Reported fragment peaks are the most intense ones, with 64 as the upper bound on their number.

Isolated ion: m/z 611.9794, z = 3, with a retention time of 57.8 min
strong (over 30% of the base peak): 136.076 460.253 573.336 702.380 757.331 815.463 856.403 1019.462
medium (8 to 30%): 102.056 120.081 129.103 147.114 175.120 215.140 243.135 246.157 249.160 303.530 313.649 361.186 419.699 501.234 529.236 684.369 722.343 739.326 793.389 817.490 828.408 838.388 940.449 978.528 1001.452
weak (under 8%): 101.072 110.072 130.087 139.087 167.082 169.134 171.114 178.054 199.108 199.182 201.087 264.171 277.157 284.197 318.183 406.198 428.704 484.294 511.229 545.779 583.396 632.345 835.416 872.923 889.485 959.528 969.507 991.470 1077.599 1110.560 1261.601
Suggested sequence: [Acetyl]-RGDSAPMVYLELVDRA
P(correct): 65%
Other candidates: -
Labelled peaks: 102.056 [immonium E]; 136.076 [immonium Y]; 215.140 [int LE-CO]; 243.135 [int LE]; 246.157 [y2]; 249.160 [int YL-CO]; 277.157 [int YL]; 313.649 [b6(2+)]; 361.186 [y3]; 406.198 [int YLE]; 419.699 [b8-H2O(2+)]; 428.704 [b8(2+)]; 460.253 [y4]; 501.234 [b9-H2O(2+)]; 511.229 [b5-H2O]; 529.236 [b5]; 573.336 [y5]; 684.369 [y6-H2O]; 702.380 [y6]; 739.326 [b7-H2O]; 757.331 [b7]; 815.463 [y7]; 828.408 [a8]; 838.388 [b8-H2O]; 856.403 [b8]; 978.528 [y8]; 991.470 [a9]; 1001.452 [b9-H2O]; 1019.462 [b9]; 1077.599 [y9]; 1261.601 [b11]

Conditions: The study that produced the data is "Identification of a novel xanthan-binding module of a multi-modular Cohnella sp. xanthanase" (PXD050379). The sample was sourced from Cohnella sp. Sample conditions: strain: 56 VKM B-36720; genome: JAZDQE000000000; material: culture supernatant (secretome); extract: in-gel tryptic digest. Digested with trypsin. Spectra from Q Exactive HF, fragmentation method HCD.